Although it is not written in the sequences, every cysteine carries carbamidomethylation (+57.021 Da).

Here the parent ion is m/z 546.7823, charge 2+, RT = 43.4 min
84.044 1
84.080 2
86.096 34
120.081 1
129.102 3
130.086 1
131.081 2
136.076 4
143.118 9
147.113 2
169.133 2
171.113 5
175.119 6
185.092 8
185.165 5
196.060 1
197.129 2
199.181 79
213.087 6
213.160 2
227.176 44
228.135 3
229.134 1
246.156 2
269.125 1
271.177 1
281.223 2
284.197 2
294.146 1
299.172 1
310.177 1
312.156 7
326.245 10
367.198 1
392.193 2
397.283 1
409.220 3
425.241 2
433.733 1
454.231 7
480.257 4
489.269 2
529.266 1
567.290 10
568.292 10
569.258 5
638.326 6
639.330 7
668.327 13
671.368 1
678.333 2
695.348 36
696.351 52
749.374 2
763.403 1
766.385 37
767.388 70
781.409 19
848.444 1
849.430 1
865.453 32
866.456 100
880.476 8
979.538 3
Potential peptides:
* DPVLVDSGYK | 99%
Calculated monoisotopic mass: 1091.5499 Da | Error: +0.1 ppm | Intensity explained: 20% | Residues the ladder does not order: none
Peak assignments:
84.044 1 none
84.080 2 imm. K-NH3
86.096 34 imm. L/I
120.081 1 none
129.102 3 y(1)-H2O
130.086 1 y(1)-NH3
131.081 2 none
136.076 4 imm. Y
143.118 9 none
147.113 2 y(1)
169.133 2 none
171.113 5 none
175.119 6 none
185.092 8 a(2)
185.165 5 none
196.060 1 none
197.129 2 none
199.181 79 none
213.087 6 b(2)
213.160 2 none
227.176 44 none
228.135 3 none
229.134 1 none
246.156 2 none
269.125 1 none
271.177 1 none
281.223 2 none
284.197 2 none
294.146 1 b(3)-H2O
299.172 1 none
310.177 1 y(2)
312.156 7 b(3)
326.245 10 none
367.198 1 y(3)
392.193 2 none
397.283 1 none
409.220 3 none
425.241 2 b(4)
433.733 1 none
454.231 7 y(4)
480.257 4 none
489.269 2 y(9)^2+
529.266 1 none
567.290 10 none
568.292 10 none
569.258 5 y(5)
638.326 6 none
639.330 7 b(6)
668.327 13 y(6)
671.368 1 none
678.333 2 none
695.348 36 none
696.351 52 none
749.374 2 none
763.403 1 y(7)-H2O
766.385 37 none
767.388 70 none
781.409 19 y(7)
848.444 1 none
849.430 1 none
865.453 32 none
866.456 100 none
880.476 8 y(8)
979.538 3 none
Likely interfering peptide: LIVAGASAYAR, charge 2, m/z 546.31; its peaks: 175.119: y(1); 227.176: b(2); 246.156: y(2); 326.245: b(3); 397.283: b(4); 409.220: y(3); 480.257: y(4); 567.290: y(5); 638.326: y(6); 695.348: y(7); 766.385: y(8); 865.453: y(9)

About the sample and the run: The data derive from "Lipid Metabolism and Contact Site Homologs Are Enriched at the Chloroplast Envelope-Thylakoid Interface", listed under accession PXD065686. The analysed material came from Lathyrus oleraceus. The sample: material: chloroplast membrane fraction; extract: sucrose gradient membrane fraction, in-gel tryptic digest. Proteolytic enzyme: trypsin. The mass spectrometer used for acquisition was Orbitrap Eclipse.